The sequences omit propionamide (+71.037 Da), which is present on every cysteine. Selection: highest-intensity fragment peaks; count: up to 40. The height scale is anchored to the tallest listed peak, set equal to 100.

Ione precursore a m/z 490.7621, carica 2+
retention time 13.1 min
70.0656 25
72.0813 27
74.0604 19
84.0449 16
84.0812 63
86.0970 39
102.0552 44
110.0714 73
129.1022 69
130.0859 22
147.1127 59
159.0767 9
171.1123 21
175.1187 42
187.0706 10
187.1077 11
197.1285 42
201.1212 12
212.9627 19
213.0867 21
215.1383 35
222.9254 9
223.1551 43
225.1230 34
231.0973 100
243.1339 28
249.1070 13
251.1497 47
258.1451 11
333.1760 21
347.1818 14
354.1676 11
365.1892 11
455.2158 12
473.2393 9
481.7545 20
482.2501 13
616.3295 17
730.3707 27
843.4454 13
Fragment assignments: 147.1127: y1, 333.1760: y3, 616.3295: y6, 730.3707: y7, 843.4454: y8, 251.1497: b2, 365.1892: b3, 129.1022: y1-H2O, 130.0859: y1-NH3, 258.1451: y2-H2O, 347.1818: b3-H2O, 223.1551: a2, 481.7545: p-H2O(2+), 482.2501: p-NH3(2+), 159.0767: int(GE-CO), 187.0706: int(GE), 187.1077: int(SV), 70.0656: P immonium, 72.0813: V immonium, 84.0449: E-H2O immonium, 84.0812: K-NH3 immonium, 86.0970: L/I immonium, 102.0552: E immonium, 110.0714: H immonium
What it could be:
- HLNPSVGEK (99%)
Modified residues: none; Calculated mass: 979.5087 Da; Taxon: Bos taurus; Neutral mass: 979.510 Da; Stretches of unproven order: P4-V6, G7-E8

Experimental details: The biological material was derived from Bos taurus. The sample: strain: German Holstein; material: kidney cortex and medulla; medium: total mixed ration, 15% crude protein. The digesting enzyme was trypsin. MS instrument: Q Exactive HF.